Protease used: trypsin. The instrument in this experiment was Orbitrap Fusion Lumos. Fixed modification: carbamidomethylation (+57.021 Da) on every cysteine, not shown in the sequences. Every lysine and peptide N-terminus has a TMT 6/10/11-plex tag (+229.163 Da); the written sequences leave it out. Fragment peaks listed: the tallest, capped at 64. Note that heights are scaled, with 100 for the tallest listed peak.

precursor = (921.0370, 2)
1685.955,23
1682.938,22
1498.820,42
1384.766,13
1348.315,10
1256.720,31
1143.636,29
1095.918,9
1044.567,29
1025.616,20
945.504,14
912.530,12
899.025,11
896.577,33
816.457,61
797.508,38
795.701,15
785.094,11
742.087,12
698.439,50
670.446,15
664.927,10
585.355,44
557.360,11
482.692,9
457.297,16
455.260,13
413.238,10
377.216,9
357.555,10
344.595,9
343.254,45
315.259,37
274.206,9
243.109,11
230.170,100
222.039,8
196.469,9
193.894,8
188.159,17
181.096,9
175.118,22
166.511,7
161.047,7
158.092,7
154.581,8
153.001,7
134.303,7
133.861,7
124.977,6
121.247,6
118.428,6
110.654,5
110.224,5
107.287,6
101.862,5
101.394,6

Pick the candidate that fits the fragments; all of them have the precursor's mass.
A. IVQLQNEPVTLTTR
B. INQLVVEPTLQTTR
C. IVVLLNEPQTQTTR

Candidate B.

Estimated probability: 99%
Annotation: 175.118 -> y1 | 377.216 -> y3 | 816.457 -> y7 | 945.504 -> y8 | 1044.567 -> y9 | 1143.636 -> y10 | 1256.720 -> y11 | 1384.766 -> y12 | 1498.820 -> y13 | 343.254 -> b1 | 457.297 -> b2 | 585.355 -> b3 | 698.439 -> b4 | 797.508 -> b5 | 896.577 -> b6 | 1025.616 -> b7 | 158.092 -> y1-NH3 | 315.259 -> a1 | 557.360 -> a3 | 670.446 -> a4 | 912.530 -> p-NH3++ | 243.109 -> internal NQ | 455.260 -> internal NQLV | 230.170 -> whole tag